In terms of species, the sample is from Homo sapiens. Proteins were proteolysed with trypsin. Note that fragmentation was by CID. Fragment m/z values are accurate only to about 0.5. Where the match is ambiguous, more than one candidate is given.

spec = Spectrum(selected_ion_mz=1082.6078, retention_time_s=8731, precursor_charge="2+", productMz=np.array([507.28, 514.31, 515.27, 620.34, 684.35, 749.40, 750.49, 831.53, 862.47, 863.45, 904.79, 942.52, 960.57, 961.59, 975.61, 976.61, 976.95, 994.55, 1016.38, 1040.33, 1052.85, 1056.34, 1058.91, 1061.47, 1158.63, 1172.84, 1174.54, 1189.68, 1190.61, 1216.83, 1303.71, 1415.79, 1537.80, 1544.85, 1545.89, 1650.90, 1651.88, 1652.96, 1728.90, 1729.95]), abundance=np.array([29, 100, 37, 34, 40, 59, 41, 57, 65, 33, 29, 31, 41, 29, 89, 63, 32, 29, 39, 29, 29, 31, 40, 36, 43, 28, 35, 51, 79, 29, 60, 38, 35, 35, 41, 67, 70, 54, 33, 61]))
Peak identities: 514.31 -> y4; 684.35 -> y6 +GI; 831.53 -> y7 +F; 960.57 -> y8 +E; 1189.68 -> y10 +TQ; 1415.79 -> y12 +LL; 1544.85 -> y13 +E; 1728.90 -> y15 +AL; 507.28 -> b2 +[+304.2071]-MA; 620.34 -> b3 +L; 749.40 -> b4 +E; 862.47 -> b5 +L; 975.61 -> b6 +L; 1537.80 -> b11; 1650.90 -> b12 +I; 1729.95 -> b13-H2O; 515.27 -> y4 M+1; 863.45 -> b5 M+1; 961.59 -> y8 M+1; 976.61 -> b6 M+1; 1545.89 -> y13 M+1; 1651.88 -> b12 M+1
Call: [+304.2071]-MALELLTQEFGIPIER (confidence 0.99)
Chemical formula: C92[13C]7H163N21[15N]2O28S; Calculated mass: 2163.1934 Da; Mass error: +3.5 ppm; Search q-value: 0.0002; Protein match: Alanine--tRNA ligase, cytoplasmic (AARS1, P49588); Species: Homo sapiens